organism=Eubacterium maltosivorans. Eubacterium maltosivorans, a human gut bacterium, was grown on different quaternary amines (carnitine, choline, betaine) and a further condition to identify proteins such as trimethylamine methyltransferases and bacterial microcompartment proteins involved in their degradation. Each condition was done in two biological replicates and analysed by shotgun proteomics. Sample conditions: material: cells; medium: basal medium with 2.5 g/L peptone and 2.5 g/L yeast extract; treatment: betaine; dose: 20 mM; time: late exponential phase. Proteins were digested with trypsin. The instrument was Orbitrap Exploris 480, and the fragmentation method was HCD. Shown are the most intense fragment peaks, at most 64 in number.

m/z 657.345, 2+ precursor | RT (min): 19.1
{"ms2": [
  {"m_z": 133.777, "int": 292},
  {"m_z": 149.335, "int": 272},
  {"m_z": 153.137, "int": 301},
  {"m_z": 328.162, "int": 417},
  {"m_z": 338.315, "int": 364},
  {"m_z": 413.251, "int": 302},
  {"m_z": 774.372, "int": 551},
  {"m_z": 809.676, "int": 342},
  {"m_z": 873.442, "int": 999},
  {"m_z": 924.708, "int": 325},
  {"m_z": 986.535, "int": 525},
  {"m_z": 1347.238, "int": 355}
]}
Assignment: GGNVIVEADNGLR
Reliability: 90%
Not ruled out: none
PTMs: none
Elemental formula: C54H92N18O20
Theoretical neutral mass: 1312.6735 Da
From protein: GTPase Obg (obg, A0A4P9C5X7)
Position in protein: 41-53
Order taken from the database: G1-V4, E7-R13
Ions assigned: 328.16 = b4, 774.37 = y7, 873.44 = y8, 986.54 = y9